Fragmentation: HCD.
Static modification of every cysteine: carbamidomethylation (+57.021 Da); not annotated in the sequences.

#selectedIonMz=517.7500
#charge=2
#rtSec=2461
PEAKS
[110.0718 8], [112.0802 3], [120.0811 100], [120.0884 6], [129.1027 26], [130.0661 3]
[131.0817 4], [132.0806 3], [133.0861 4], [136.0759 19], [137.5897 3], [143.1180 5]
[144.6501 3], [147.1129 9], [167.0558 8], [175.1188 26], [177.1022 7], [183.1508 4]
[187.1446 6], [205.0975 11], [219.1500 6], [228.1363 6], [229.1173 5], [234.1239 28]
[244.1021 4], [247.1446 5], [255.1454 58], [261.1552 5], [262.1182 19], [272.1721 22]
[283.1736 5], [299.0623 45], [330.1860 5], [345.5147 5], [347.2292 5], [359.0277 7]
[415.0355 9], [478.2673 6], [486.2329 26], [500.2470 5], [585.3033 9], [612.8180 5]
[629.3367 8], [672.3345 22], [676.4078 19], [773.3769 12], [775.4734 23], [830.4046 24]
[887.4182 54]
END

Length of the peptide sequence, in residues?
Peptide length = 10 residues.

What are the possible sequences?
FGGTSVSHDK (99%)

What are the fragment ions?
y1 = 147.1129, y4 = 486.2329, y5 = 585.3033, y6 = 672.3345, y7 = 773.3769, y8 = 830.4046, y9 = 887.4182, b2 = 205.0975, b3 = 262.1182, y1-18 = 129.1027, a2 = 177.1022, a3 = 234.1239, Imm-H = 110.0718, Imm-F = 120.0811

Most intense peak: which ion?
m/z 120.0811 is Imm-F: the immonium ion of phenylalanine.

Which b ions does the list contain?
b2 and b3.